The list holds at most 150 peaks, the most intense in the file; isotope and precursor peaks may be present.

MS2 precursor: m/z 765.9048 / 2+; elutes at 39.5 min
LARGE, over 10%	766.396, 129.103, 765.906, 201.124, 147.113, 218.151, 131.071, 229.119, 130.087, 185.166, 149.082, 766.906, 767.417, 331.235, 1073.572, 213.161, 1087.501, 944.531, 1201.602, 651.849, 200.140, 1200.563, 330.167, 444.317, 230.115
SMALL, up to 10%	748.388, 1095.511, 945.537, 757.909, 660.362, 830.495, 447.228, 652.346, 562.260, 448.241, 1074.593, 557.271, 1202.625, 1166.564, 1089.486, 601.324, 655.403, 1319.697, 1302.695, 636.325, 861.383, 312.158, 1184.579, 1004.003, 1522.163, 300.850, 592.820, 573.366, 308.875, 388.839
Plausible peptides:
1. DLTQENKEELLAK: 99%
PTMs: none
Molecular formula: C65H111N17O25
Calculated monoisotopic mass: 1529.7937 Da
Mass error: +0.9 ppm
Intensity explained: 55%
Bond coverage: 10 of 12
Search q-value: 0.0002
Precursor neutral mass: 1529.795 Da
Peak identities: 129.103 [y1-H2O+], 765.906 [precursor++], 201.124 [a2+], 147.113 [y1+], 218.151 [y2+], 229.119 [b2+], 130.087 [y1-NH3+], 331.235 [y3+], 1073.572 [y9+], 1087.501 [b9+], 944.531 [y8+], 651.849 [y11++], 200.140 [y2-H2O+], 1200.563 [b10+], 330.167 [b3+], 444.317 [y4+], 230.115 [internal TQ], 945.537 [y8+ iso1], 830.495 [y7+], 652.346 [y11++ iso1], 601.324 [y10++], 1302.695 [y11+], 312.158 [b3-H2O+], 592.820 [y10-NH3++], 573.366 [y5+]

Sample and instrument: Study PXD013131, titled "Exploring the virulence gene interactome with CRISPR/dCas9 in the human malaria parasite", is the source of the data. Species sampled: Plasmodium falciparum 3D7. Conditions of this sample: strain: 3D7. Peptides were generated by digestion with trypsin. Acquired on Q Exactive HF-X with HCD.